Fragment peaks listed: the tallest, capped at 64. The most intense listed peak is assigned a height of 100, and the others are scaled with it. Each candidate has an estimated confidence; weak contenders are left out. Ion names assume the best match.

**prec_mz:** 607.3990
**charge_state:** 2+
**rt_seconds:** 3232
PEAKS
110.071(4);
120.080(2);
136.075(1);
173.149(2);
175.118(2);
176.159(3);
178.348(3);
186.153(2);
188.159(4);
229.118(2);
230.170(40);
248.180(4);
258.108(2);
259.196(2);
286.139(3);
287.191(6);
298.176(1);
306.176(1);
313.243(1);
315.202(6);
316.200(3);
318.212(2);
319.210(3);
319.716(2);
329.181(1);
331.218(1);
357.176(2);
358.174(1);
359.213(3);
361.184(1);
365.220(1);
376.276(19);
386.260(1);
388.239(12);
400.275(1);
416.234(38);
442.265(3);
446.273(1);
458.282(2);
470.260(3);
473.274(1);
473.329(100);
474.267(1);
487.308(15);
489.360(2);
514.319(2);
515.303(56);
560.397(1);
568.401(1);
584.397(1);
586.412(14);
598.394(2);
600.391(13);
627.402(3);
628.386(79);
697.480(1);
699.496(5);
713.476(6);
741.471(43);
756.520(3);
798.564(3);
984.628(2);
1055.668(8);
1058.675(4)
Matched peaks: y(2) at 473.33, b(4) at 628.39, b(3) at 515.30, b(5) at 741.47, tag ion at 230.17, b(2) at 416.23, y(1) at 376.28, a(3) at 487.31, y(3) at 586.41, a(4) at 600.39, a(2) at 388.24, a(5) at 713.48, b(1) at 287.19, y(4) at 699.50, y(5) at 798.56, a(1) at 259.20, int EV at 229.12, prec-H2O^2 at 598.39, y(3)-H2O at 568.40
Proposed sequence: [TMT6plex]-GEVIIPK[TMT6plex]
Confidence: near certain
Elemental formula: C51[13C]8H102N10[15N]2O14 | Monoisotopic mass: 1212.7848 Da | Share of listed intensity explained: 82% | Cleavages seen: 6 of 6 | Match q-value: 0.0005 | Source protein: N-acetyllactosaminide beta-1,3-N-acetylglucosaminyltransferase 2 (B3GNT2, Q9NY97)

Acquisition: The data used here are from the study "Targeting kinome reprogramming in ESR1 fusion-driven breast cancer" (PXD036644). The study covers Homo sapiens and Mus musculus. Sample conditions: material: patient-derived xenograft tumor; clinical group: ER-positive breast cancer; fraction: 05. Proteins were digested with trypsin. Mass spectrometer LTQ Orbitrap, fragmentation HCD.